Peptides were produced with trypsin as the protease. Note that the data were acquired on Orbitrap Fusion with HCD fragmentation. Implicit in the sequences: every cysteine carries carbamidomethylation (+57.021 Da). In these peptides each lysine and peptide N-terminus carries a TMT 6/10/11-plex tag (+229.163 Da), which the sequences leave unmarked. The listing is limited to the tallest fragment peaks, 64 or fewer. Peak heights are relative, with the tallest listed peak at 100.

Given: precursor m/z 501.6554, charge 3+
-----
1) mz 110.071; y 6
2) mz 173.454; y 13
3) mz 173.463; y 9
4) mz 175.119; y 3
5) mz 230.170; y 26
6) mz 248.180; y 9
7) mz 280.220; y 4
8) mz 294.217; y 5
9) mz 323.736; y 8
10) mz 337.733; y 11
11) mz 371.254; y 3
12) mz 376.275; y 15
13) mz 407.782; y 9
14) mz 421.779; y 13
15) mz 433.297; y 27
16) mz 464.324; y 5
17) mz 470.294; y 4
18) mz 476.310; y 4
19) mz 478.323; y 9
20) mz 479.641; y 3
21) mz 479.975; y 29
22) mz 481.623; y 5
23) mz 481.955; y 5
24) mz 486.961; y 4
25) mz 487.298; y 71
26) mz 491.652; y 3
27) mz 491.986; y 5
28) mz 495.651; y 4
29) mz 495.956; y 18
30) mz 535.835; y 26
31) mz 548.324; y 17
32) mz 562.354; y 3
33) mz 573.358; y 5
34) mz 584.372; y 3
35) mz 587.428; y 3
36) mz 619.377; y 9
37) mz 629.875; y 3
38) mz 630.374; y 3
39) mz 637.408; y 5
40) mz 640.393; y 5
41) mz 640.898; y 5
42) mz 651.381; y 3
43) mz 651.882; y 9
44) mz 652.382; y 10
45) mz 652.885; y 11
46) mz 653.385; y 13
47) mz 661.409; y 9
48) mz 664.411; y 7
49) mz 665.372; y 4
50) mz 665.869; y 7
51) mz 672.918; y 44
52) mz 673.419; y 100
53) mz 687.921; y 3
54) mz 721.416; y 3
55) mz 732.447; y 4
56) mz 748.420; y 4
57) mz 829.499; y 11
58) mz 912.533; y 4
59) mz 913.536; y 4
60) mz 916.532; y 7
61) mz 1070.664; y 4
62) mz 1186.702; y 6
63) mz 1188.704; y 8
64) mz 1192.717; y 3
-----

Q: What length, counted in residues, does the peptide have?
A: Number of residues: 8.

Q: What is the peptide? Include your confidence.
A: {"KSPALDGK": "very high, 99%"}

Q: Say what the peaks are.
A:
230.170	tag ion
294.217	b1++
337.733	b2++
376.275	y1
421.779	b4++
433.297	y2
478.323	b5++
495.651	p-H2O+++
535.835	b6++
548.324	y3
587.428	b1
661.409	y4
732.447	y5
829.499	y6
916.532	y7
1070.664	b6

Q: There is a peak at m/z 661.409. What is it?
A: The annotation at m/z 661.409 is y4, which stands for the last 4 residues (LDGK), charge 1+.